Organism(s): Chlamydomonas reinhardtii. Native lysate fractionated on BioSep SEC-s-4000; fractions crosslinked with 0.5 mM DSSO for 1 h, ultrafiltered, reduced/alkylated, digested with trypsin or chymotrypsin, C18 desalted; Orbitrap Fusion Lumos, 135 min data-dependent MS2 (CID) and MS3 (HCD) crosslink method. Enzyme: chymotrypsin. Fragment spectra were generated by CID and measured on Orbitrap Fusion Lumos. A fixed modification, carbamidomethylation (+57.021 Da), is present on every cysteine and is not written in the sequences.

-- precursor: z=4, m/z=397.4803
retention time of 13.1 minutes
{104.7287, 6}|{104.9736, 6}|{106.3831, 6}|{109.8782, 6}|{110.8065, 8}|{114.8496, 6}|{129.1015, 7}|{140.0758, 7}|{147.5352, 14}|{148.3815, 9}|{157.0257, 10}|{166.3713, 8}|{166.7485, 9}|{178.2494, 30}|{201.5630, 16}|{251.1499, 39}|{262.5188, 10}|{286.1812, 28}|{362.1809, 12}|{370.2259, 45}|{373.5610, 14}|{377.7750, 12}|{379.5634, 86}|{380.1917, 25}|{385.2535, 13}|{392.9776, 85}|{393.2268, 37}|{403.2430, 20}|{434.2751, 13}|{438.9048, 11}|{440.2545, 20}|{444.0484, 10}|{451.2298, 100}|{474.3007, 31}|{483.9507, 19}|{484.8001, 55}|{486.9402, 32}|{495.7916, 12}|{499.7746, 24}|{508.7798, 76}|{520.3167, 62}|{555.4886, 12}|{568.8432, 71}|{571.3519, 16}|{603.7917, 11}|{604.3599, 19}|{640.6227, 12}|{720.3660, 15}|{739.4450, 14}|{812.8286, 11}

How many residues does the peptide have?
15 residues in total.

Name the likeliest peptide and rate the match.
HLEAPATKPAPAQKK [firm, 99%]

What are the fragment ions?
* 474.3007 = y4
* 571.3519 = y5 +P
* 286.1812 = y5²⁺
* 739.4450 = y7 +PA
* 370.2259 = y7²⁺
* 434.2751 = y8²⁺ +K
* 484.8001 = y9²⁺ +T
* 520.3167 = y10²⁺ +A
* 568.8432 = y11²⁺ +P
* 379.5634 = y11³⁺
* 604.3599 = y12²⁺ +A
* 403.2430 = y12³⁺
* 483.9507 = y14³⁺ +LE
* 251.1499 = b2 +HL
* 380.1917 = b3 +E
* 451.2298 = b4 +A
* 720.3660 = b7 +PAT
* 508.7798 = b10²⁺ +KPA
* 129.1015 = y1-H2O
* 385.2535 = y3-H2O
* 362.1809 = b3-H2O
* 499.7746 = b10-H2O²⁺
* 392.9776 = precursor-H2O⁴⁺
* 393.2268 = precursor-NH3⁴⁺

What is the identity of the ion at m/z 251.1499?
You are looking at b2 at m/z 251.1499, which corresponds to the first 2 residues (HL), charge 1+.

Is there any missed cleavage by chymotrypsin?
1 (after L2).

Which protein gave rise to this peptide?
Ribosomal protein L19 (CHLRE_02g075700v5, A8IA18), residues 186 to 200.